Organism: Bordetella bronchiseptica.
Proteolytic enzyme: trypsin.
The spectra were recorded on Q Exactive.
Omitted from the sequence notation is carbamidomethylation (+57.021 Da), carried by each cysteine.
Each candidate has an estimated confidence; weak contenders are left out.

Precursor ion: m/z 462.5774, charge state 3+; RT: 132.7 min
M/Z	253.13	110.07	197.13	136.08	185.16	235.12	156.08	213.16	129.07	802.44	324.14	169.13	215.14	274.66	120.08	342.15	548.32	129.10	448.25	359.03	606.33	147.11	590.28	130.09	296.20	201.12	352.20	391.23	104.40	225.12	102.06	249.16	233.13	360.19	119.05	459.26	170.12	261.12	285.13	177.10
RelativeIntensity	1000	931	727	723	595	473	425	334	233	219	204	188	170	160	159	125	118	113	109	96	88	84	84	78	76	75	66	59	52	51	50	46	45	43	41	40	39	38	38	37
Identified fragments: y1 +K at 147.11, y3 +PF at 391.23, y4 +G at 448.25, y6 +GT at 606.33, y8 +PV at 802.44, y1-H2O at 129.10, y1-NH3 at 130.09, b2-H2O at 225.12, a1 at 102.06, a2 at 215.14, internal GFH at 342.15, immonium H at 110.07, immonium F at 120.08
Likeliest peptide: EIGFHPVGTGPFK
Assignment confidence: 0.90
PTMs: none | Mass error: -2.6 ppm | Matched intensity: 27% | Bonds covered: 5 of 12 | Taxon: Bordetella bronchiseptica | Stretches of unproven order: E1-H5, P6-V7, G8-T9, P11-F12